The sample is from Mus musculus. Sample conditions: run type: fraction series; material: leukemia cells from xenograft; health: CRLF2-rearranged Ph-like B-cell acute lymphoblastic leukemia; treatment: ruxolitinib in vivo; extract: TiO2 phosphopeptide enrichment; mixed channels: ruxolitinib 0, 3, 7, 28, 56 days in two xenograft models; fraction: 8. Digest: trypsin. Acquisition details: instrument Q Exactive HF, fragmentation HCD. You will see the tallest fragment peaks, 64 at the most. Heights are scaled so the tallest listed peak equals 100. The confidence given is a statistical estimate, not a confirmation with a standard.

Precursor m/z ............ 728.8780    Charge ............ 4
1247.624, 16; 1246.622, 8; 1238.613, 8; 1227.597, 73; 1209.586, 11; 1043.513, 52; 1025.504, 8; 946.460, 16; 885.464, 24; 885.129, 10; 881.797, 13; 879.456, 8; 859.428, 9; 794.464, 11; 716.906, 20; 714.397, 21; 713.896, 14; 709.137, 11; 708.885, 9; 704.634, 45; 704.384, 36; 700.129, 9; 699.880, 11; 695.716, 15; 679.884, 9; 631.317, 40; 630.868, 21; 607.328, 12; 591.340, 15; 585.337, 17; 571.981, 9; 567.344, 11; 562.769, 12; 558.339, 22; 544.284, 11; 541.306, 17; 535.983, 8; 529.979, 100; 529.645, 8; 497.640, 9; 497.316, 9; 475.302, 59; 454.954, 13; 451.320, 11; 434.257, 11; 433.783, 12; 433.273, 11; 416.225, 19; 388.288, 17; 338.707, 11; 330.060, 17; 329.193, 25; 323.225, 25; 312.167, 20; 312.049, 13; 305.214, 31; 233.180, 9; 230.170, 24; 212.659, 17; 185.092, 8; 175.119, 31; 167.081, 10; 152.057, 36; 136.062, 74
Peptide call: (+304.21)-QSRPANK(+304.21)QS(+79.97)PSPSEVSQSPGR
ID confidence: 90%
Mods: a TMTpro tag on the N-terminus, a TMTpro tag on K7 and phosphorylation on S9 | Chemical formula: C106[13C]14H201N34[15N]4O43P | Precursor mass error: +1.0 ppm | Bonds covered: 11 of 20 | Protein's organism: Mus musculus | Neutral mass: 2911.483 Da | Order not fixed by the main ion series: S2-R3, P4-S9, P10-S11, E14-V15, P19-G20
Peak labels: y1 175.119; intact tag 305.214; y3-NH3 312.167; y3 329.193; b3++ 338.707; y4 416.225; b1 433.273; y5 544.284; y6 631.317; prec-H3PO4++++ 704.384; prec-H3PO4++++ iso1 704.634; b9-H3PO4++ 794.464; y8 859.428; y9 946.460; y10-H2O 1025.504; y10 1043.513; y12-H2O 1209.586; y12 1227.597